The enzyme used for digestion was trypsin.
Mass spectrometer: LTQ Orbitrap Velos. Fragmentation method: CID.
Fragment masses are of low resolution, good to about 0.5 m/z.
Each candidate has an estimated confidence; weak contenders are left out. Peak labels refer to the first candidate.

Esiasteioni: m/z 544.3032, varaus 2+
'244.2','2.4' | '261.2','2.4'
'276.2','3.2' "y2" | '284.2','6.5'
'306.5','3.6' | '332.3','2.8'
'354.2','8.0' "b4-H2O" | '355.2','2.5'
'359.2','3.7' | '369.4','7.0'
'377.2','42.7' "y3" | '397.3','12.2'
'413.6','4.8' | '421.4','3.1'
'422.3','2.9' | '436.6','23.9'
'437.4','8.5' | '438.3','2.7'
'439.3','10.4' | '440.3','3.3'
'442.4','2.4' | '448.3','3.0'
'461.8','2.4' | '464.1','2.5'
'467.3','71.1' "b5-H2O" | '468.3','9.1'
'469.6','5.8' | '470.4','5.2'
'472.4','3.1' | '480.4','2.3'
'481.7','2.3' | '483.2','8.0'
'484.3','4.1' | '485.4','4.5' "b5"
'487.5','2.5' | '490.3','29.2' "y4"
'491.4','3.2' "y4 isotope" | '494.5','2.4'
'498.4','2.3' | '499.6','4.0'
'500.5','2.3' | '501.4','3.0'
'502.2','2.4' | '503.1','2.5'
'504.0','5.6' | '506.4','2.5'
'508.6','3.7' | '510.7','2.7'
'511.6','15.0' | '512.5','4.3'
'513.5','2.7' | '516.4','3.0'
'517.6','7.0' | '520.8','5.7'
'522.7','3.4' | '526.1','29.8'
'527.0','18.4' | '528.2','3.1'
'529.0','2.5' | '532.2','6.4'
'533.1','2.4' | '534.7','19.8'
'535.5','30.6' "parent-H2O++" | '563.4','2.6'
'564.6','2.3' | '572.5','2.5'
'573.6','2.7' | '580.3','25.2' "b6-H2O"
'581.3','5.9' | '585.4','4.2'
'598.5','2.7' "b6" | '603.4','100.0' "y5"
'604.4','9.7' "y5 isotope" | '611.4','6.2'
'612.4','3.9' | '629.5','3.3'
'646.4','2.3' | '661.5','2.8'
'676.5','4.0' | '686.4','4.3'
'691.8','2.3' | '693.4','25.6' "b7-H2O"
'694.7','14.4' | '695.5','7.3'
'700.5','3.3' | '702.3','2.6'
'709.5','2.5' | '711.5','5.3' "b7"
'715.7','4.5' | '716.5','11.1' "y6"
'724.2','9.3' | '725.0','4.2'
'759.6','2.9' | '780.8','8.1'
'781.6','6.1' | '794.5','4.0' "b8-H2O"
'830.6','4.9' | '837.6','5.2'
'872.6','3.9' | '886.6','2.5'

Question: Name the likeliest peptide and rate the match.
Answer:
1. EGANILITEK [99%]

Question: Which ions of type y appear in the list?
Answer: y2, y3, y4, y5 and y6.

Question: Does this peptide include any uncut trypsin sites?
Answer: It has none.